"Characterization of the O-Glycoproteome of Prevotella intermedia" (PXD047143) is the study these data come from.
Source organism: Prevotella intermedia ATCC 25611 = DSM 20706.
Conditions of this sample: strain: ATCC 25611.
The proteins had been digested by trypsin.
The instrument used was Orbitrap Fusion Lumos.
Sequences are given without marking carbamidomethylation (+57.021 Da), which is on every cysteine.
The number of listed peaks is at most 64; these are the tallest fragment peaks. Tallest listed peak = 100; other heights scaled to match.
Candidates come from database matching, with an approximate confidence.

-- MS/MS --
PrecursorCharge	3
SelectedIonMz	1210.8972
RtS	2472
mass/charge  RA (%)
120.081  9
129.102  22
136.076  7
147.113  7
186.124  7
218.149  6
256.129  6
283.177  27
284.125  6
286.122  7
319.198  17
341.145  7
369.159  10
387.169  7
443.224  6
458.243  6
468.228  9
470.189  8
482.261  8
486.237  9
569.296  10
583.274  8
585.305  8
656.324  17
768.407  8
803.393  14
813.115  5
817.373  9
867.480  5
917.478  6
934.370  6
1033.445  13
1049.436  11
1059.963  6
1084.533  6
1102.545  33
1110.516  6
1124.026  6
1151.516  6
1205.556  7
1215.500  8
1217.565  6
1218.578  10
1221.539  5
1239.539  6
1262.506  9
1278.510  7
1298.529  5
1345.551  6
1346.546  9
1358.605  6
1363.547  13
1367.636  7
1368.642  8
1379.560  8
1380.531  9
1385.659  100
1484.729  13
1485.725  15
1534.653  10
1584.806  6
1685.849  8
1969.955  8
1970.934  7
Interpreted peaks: y13 1385.659, y10 1102.545, internal PGK 283.177, y1-18 129.102, y3 319.198, y6 656.324, y14 M+1 1485.725, y7 803.393, y14 1484.729, b9 1049.436, y5 569.296, internal PGMTV 486.237, imm(F) 120.081, internal PADGE 470.189, y4 482.261, internal PGMTVV 585.305, b12 1379.560, y13-17 1368.642, internal PADGEL 583.274, y19 1969.955, b11 1278.510, imm(Y) 136.076, internal PGMT 387.169, y1 147.113, internal PGM 286.122, internal GK 186.124, internal PADG 341.145, y13-18 1367.636, b3-18 256.129, y10-18 1084.533, y2 218.149, y11 1217.565, internal PAD 284.125
ID: SSVNM(+15.99)YDHVNDTPGKPGMTVVPADGELFSSYTAK, 0.80; or SSVNM(+31.99)FDHVNDTPGKPGMTVVPADGELFSSYTAK, 0.10
Different peptides fit this precursor.
Observed mass: 3629.670 Da